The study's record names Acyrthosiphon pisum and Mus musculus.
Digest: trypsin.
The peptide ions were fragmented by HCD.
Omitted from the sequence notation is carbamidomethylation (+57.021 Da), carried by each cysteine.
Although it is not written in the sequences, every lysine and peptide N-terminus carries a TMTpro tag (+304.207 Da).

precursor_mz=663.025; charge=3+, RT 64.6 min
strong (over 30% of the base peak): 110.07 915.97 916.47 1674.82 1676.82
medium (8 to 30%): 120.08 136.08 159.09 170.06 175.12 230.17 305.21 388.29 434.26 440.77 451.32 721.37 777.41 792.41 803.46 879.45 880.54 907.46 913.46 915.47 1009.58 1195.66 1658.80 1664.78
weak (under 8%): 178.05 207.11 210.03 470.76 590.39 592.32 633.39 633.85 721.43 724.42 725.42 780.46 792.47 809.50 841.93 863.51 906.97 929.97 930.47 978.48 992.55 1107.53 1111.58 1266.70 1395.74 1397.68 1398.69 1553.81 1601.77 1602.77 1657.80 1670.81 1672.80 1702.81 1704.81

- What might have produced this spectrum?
  EGTEAWEAAMKR
ID confidence: confident, 99%

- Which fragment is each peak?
  792.41 b5
159.09 immonium W
175.12 y1
721.37 b4
305.21 tag ion
880.54 y5
440.77 y5++
1009.58 y6
777.41 y11++
434.26 b1
1195.66 y7
1266.70 y8
633.85 y8++
1107.53 b7
978.48 b6
906.97 b11++
1553.81 y11
809.50 y4
592.32 b3
863.51 y5-NH3
792.47 y4-NH3
1395.74 y9
992.55 y6-NH3
721.43 y3-NH3
590.39 y2-NH3

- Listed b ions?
  b1, b3, b4, b5, b6, b7 and b11.

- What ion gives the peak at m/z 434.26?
  The annotation at m/z 434.26 is b1, which stands for the first residue (E), charge 1+.

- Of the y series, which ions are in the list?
  y1, y4, y5, y6, y7, y8, y9 and y11.

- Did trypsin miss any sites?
  Cleavage was missed after K11, for a total of 1.